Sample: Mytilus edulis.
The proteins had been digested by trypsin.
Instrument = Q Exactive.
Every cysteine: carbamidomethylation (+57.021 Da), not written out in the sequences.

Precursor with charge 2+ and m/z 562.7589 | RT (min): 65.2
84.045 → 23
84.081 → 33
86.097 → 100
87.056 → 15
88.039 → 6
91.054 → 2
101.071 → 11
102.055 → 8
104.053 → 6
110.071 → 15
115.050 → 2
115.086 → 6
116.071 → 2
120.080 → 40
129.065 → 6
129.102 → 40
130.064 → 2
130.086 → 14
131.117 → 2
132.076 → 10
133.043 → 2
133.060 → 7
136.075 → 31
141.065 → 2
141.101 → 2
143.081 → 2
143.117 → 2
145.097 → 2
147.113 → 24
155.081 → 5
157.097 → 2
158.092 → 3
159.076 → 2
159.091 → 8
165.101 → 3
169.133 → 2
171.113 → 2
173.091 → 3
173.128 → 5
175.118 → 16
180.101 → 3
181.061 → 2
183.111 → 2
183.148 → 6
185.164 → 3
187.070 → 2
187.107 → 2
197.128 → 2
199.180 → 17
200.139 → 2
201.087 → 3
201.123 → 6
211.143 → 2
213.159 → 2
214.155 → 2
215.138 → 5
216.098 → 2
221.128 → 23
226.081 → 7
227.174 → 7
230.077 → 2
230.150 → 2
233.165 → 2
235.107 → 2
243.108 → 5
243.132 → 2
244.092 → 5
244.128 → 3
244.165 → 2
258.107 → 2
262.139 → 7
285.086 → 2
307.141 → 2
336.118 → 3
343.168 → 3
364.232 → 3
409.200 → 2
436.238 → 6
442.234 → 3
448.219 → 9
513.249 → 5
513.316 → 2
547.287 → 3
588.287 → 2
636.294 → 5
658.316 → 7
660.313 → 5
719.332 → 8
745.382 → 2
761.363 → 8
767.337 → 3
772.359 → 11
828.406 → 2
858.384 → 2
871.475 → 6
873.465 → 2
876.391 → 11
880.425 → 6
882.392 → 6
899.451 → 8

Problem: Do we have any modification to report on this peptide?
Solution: No, there is none to report.

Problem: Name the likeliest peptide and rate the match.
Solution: NQYGDVWDK (90%)

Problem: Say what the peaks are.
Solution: 84.045 = Imm-Q-NH3 | 84.081 = Imm-K-NH3 | 87.056 = a1 | 88.039 = Imm-D | 101.071 = Imm-Q | 129.102 = y1-H2O | 130.086 = y1-NH3 | 136.075 = Imm-Y | 147.113 = y1 | 159.091 = Imm-W | 226.081 = b2-NH3 | 243.108 = b2 | 244.128 = y2-H2O | 262.139 = y2 | 448.219 = y3 | 547.287 = y4 | 719.332 = y6 | 882.392 = y7

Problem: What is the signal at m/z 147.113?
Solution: The ion y1 gives the peak at m/z 147.113; it corresponds to the last residue (K), charge 1+.